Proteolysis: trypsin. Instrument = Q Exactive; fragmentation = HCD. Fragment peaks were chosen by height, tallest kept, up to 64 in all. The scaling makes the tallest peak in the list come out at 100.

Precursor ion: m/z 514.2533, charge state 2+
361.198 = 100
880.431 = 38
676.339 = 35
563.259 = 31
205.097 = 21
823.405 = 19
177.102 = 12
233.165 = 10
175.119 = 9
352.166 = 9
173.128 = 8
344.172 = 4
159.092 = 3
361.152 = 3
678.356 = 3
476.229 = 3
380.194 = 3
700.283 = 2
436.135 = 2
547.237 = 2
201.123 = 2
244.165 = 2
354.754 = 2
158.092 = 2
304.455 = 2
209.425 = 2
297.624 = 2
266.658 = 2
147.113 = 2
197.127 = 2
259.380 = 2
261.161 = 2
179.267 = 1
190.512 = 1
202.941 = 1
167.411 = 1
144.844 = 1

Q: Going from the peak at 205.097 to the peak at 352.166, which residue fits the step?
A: The two peaks differ by 147.069; this matches phenylalanine (F), residue mass 147.068.

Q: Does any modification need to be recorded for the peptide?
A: No, there is none to report.

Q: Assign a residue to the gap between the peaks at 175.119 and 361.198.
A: gap=186.079; residue=tryptophan (W); residue mass=186.079

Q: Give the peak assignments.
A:
m/z 175.119: y1 +R
m/z 361.198: y2 +W
m/z 476.229: y3 +D
m/z 563.259: y4 +S
m/z 676.339: y5 +L
m/z 823.405: y6 +F
m/z 880.431: y7 +G
m/z 205.097: b2 +FG
m/z 352.166: b3 +F
m/z 158.092: y1-NH3
m/z 344.172: y2-NH3
m/z 177.102: a2
m/z 173.128: internal LS-CO
m/z 201.123: internal LS
m/z 233.165: internal FL-CO
m/z 261.161: internal FL
m/z 159.092: imm(W)

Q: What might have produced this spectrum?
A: FGFLSDWR
Reliability: almost certain
Also possible: nothing close

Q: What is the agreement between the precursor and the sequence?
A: m/z calculated: 514.2534. Resulting error: -0.3 ppm.

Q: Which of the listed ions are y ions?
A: y1, y2, y3, y4, y5, y6 and y7.

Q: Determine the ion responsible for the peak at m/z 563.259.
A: m/z: 563.259 | Ion: y4 | Description: the last 4 residues (SDWR), charge 1+